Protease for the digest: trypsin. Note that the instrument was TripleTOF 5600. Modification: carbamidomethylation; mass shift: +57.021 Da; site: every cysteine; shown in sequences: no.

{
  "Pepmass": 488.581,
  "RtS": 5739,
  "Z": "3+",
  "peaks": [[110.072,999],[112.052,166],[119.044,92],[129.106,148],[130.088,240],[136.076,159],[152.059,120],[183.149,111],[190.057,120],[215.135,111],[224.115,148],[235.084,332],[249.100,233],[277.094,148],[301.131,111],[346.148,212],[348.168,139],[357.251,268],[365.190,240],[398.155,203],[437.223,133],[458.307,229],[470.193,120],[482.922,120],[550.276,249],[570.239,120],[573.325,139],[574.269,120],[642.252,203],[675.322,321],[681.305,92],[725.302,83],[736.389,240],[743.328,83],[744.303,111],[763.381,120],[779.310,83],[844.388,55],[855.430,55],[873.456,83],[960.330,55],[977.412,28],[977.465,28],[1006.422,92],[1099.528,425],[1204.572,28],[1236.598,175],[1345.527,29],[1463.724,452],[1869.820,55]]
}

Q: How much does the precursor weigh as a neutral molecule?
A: M = (m/z − 1.00728) × 3 = 1462.721 Da.

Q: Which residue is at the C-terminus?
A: K (lysine).

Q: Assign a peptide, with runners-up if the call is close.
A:
  INHPEHYDTPLK | 0.99

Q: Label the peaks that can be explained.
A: 110.07 imm H, 129.11 y1-18, 130.09 y1-17, 136.08 imm Y, 301.13 int(HY), 348.17 b3-17, 357.25 y3, 365.19 b3, 437.22 y7^2+, 458.31 y4, 482.92 parent-17^3+, 550.28 y9^2+, 573.33 y5, 574.27 b5-17, 642.25 int(PEHYD), 736.39 y6, 855.43 y7-18, 873.46 y7, 1006.42 b8, 1099.53 y9, 1204.57 b10, 1236.60 y10, 1463.72 parent

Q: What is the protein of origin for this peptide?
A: phosphoglucomutase (alpha-D-glucose-1,6-bisphosphate-dependent) (AT9943_LOCUS5174, A0A7G2E3S3), residues 420 to 431; number of other genes with the same peptide: 3.